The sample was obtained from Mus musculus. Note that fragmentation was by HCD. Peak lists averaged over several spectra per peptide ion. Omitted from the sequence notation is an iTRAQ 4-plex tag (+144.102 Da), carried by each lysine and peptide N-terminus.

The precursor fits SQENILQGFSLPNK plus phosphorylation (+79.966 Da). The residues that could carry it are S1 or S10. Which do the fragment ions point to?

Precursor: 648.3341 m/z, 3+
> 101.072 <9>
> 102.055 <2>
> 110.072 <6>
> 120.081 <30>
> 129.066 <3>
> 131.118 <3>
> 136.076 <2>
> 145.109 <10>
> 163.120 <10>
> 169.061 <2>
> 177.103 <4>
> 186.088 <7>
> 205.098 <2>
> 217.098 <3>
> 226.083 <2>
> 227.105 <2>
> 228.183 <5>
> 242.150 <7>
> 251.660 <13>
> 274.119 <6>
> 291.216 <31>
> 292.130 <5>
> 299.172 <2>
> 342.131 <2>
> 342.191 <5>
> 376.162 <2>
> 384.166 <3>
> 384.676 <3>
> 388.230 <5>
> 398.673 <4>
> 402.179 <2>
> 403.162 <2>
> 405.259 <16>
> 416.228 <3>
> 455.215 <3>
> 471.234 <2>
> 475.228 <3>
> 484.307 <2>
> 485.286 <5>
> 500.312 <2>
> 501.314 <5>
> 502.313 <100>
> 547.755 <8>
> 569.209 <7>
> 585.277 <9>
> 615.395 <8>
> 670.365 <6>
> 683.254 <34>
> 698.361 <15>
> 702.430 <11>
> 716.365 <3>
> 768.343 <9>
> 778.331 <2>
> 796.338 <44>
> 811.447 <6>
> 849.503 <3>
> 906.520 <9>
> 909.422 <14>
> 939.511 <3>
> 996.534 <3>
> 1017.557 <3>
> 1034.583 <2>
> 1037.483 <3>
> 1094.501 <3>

It is S1, and not S10, that fits b4 at 683.254, b5 at 796.338 and b6 at 909.422. The location is S1: S[Phospho]QENILQGFSLPNK.

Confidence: confident, 99%
Assigned peaks: Imm-Q 101.07 | Imm-E 102.06 | Imm-F 120.08 | tag ion 145.11 | internal-GF-CO 177.10 | internal-QG 186.09 | internal-GF 205.10 | internal-LQ 242.15 | y3++ 251.66 | internal-GFS-H2O 274.12 | y1 291.22 | internal-GFS 292.13 | internal-LQG 299.17 | b2-H3PO4 342.19 | y2-NH3 388.23 | y2 405.26 | b3-H3PO4 471.23 | y3-H2O 484.31 | y3-NH3 485.29 | y3 502.31 | b3 569.21 | b4-H3PO4 585.28 | y4 615.40 | b4 683.25 | b5-H3PO4 698.36 | y5 702.43 | a5 768.34 | b5-H2O 778.33 | b5 796.34 | b6-H3PO4 811.45 | y6 849.50 | y7 906.52 | b6 909.42 | b7-H3PO4 939.51 | b8-H3PO4 996.53 | y8-NH3 1017.56 | y8 1034.58 | b7 1037.48 | b8 1094.50